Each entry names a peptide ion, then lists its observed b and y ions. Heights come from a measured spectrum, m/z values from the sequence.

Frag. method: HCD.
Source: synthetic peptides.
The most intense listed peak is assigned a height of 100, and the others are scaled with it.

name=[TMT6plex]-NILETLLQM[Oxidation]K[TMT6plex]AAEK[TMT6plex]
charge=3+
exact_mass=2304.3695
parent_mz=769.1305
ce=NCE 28
n          m/z        Int.       annotation
1          344.213    50         b1
2          376.276    100        y1
3          457.297    75         b2
4          502.829    50         y5^2
5          505.318    25         y2
6          570.381    50         b3
7          576.355    75         y3
8          640.376    50         y7^2
9          647.393    50         y4
10         696.918    25         y8^2
11         699.424    50         b4
12         753.460    25         y9^2
13         803.984    75         y10^2
14         829.999    50         b10^2
15         865.518    25         b11^2
16         868.505    50         y11^2
17         925.047    75         y12^2
18         965.558    25         b13^2
19         981.589    25         y13^2

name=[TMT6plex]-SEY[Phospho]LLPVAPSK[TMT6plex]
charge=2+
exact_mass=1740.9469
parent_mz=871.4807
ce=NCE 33
n          m/z        Int.       annotation
1          317.202    9          b1
2          376.276    14         y1
3          446.245    15         b2
4          463.308    4          y2
5          560.361    80         y3
6          631.398    40         y4
7          689.274    12         b3
8          730.466    4          y5
9          802.359    34         b4
10         827.519    100        y6
11         915.443    82         b5
12         940.603    10         y7
13         1012.495   2          b6
14         1053.687   4          y8
15         1111.564   15         b7
16         1182.601   17         b8
17         1296.717   3          y9

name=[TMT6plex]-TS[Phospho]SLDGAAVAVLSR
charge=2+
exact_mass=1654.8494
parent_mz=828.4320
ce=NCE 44
n          m/z        Int.       annotation
1          175.119    100        y1
2          262.151    19         y2
3          331.218    38         b1
4          375.235    16         y3
5          474.303    12         y4
6          545.341    15         y5
7          644.409    6          y6
8          786.483    4          y8
9          843.505    100        y9
10         870.381    10         b6
11         941.418    8          b7
12         958.532    15         y10
13         1012.455   9          b8
14         1071.616   5          y11
15         1158.648   8          y12

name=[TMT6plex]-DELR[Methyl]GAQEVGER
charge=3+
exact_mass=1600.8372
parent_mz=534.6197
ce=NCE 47
n          m/z        Int.       annotation
1          175.119    100        y1
2          181.095    4          y3^2
3          304.162    5          y2
4          345.197    40         b1
5          361.183    23         y3
6          379.224    6          b4^2
7          407.735    3          b5^2
8          443.253    6          b6^2
9          460.251    36         y4
10         474.240    66         b2
11         507.283    21         b7^2
12         564.810    11         y10^2
13         571.804    27         b8^2
14         587.324    22         b3
15         589.294    17         y5
16         621.338    4          b9^2
17         629.331    9          y11^2
18         649.849    4          b10^2
19         714.370    4          b11^2
20         717.353    6          y6
21         788.390    9          y7
22         845.411    30         y8

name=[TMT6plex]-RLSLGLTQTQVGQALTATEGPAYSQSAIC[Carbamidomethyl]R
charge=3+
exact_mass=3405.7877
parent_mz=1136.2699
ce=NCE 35
n          m/z        Int.       annotation
1          175.119    17         y1
2          335.150    10         y2
3          386.271    6          b1
4          448.234    6          y3
5          519.271    8          y4
6          549.845    7          b8^2
7          576.777    8          y10^2
8          586.387    8          b3
9          600.369    12         b9^2
10         606.303    20         y5
11         664.398    69         b10^2
12         699.471    6          b4
13         713.933    31         b11^2
14         734.361    11         y6
15         742.443    29         b12^2
16         806.473    100        b13^2
17         821.393    44         y7
18         841.991    97         b14^2
19         869.577    12         b6
20         898.533    35         b15^2
21         949.057    21         b16^2
22         984.457    18         y8
23         1098.683   11         b8
24         1099.621   12         b19^2
25         1128.131   9          b20^2
26         1152.547   53         y10
27         1199.731   10         b9
28         1209.568   91         y11
29         1327.790   19         b10
30         1338.611   31         y12
31         1426.858   10         b11
32         1439.658   37         y13
33         1483.879   10         b12
34         1510.695   31         y14
35         1611.743   27         y15
36         1682.975   6          b14
37         1724.827   10         y16

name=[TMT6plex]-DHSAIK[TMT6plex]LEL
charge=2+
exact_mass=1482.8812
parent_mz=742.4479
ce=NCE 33
n          m/z        Int.       annotation
1          345.197    56         b1
2          482.256    15         b2
3          555.837    53         b6^2
4          569.288    14         b3
5          570.353    8          y8^2
6          612.379    41         b7^2
7          640.325    15         b4
8          676.901    100        b8^2
9          731.486    24         y4
10         753.409    20         b5
11         844.570    10         y5
12         915.608    18         y6
13         1002.640   18         y7
14         1139.699   34         y8

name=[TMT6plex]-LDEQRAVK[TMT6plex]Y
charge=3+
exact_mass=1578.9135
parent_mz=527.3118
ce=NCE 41
n          m/z        Int.       annotation
1          182.081    8          y1
2          343.254    20         b1
3          433.276    3          y5^2
4          436.245    13         b5^2
5          458.281    100        b2
6          471.764    4          b6^2
7          497.306    43         y6^2
8          521.298    5          b7^2
9          539.339    60         y2
10         561.827    35         y7^2
11         587.324    60         b3
12         619.341    11         y8^2
13         638.407    30         y3
14         709.445    39         y4
15         715.382    19         b4
16         865.546    2          y5
17         871.484    2          b5
18         1041.589   5          b7

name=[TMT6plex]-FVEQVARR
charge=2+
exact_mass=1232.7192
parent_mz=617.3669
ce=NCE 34
n          m/z        Int.       annotation
1          175.119    100        y1
2          331.220    1          y2
3          377.239    9          b1
4          402.257    1          y3
5          476.307    5          b2
6          501.326    2          y4
7          530.311    16         b7^2
8          605.350    15         b3
9          629.384    6          y5
10         733.408    6          b4
11         758.427    2          y6
12         832.477    6          b5
13         857.495    4          y7
14         903.514    5          b6
15         1059.615   34         b7

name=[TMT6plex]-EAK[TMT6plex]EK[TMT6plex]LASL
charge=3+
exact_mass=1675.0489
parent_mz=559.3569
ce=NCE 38
n          m/z        Int.       annotation
1          132.102    8          y1
2          219.134    22         y2
3          359.213    68         b1
4          394.258    22         b3^2
5          403.255    6          y4
6          430.250    20         b2
7          445.281    8          y6^2
8          458.779    46         b4^2
9          623.910    22         y7^2
10         637.408    34         b5^2
11         659.429    100        y8^2
12         693.950    28         b6^2
13         729.468    12         b7^2
14         772.984    6          b8^2
15         889.556    14         y6

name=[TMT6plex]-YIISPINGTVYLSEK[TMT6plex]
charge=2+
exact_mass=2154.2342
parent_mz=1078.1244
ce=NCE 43
n          m/z        Int.       annotation
1          376.276    23         y1
2          393.234    100        b1
3          505.318    15         y2
4          506.318    70         b2
5          592.350    20         y3
6          619.402    33         b3
7          705.434    12         y4
8          706.434    27         b4
9          868.498    13         y5
10         916.570    3          b6
11         967.566    4          y6
12         1125.635   2          y8
13         1188.683   2          b9
14         1239.678   2          y9
15         1449.815   2          y11